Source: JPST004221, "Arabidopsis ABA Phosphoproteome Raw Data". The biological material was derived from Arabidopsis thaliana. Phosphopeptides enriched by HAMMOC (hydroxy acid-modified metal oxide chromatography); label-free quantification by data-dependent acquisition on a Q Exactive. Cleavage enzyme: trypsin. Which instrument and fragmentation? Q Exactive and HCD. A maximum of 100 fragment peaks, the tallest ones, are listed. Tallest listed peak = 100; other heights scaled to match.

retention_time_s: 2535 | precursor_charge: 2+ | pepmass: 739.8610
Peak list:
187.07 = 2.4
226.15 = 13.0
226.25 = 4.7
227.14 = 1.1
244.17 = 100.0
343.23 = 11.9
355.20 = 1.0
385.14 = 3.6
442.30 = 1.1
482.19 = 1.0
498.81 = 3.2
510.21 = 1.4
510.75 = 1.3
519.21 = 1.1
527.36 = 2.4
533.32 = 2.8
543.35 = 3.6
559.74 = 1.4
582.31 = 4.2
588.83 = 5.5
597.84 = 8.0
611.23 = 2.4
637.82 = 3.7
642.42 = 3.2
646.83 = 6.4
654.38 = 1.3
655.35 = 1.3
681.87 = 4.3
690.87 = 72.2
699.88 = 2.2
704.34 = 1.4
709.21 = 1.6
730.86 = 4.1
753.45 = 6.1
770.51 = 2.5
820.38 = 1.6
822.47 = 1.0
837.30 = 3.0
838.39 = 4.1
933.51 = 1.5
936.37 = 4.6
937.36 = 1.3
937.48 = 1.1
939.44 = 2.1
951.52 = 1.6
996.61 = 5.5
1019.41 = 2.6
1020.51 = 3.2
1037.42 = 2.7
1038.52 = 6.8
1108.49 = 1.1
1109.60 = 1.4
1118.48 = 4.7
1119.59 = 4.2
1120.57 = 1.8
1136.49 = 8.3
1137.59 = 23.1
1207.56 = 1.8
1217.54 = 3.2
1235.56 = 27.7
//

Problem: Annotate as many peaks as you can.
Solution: b2 187.07 | y2-H2O 226.15 | y2-NH3 227.14 | y2 244.17 | y3 343.23 | PEK internal 355.20 | b4-H3PO4 385.14 | y4 442.30 | b5-H3PO4 482.19 | y9(2+) 498.81 | b9-H2O(2+) 510.21 | b9(2+) 519.21 | y10-H3PO4(2+) 533.32 | y5 543.35 | b10-H2O(2+) 559.74 | y10(2+) 582.31 | y11-H3PO4(2+) 597.84 | b6-H3PO4 611.23 | y11-H2O(2+) 637.82 | y6 642.42 | y11(2+) 646.83 | PEKVTV internal 654.38 | y12-H3PO4(2+) 655.35 | precursor-H3PO4(2+) 690.87 | y12(2+) 704.34 | b6 709.21 | precursor-H2O(2+) 730.86 | y7 770.51 | b7 837.30 | b8-H3PO4 838.39 | b8 936.37 | b9-H3PO4 939.44 | y9 996.61 | b9-H2O 1019.41 | b9 1037.42 | b10-H3PO4 1038.52 | a10 1108.49 | b10-H2O 1118.48 | b10 1136.49 | b11-H3PO4 1137.59 | a11 1207.56 | b11-H2O 1217.54 | b11 1235.56

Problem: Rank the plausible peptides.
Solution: {"ADES[+79.9663]PEKVTVVPK": 0.99}

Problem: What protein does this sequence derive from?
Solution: RPM1-interacting protein 4 (RIN4, Q8GYN5), residues 138 to 150 (other genes whose proteins hold it: 1).

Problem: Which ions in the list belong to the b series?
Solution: b2, b6, b7, b8, b9, b10 and b11.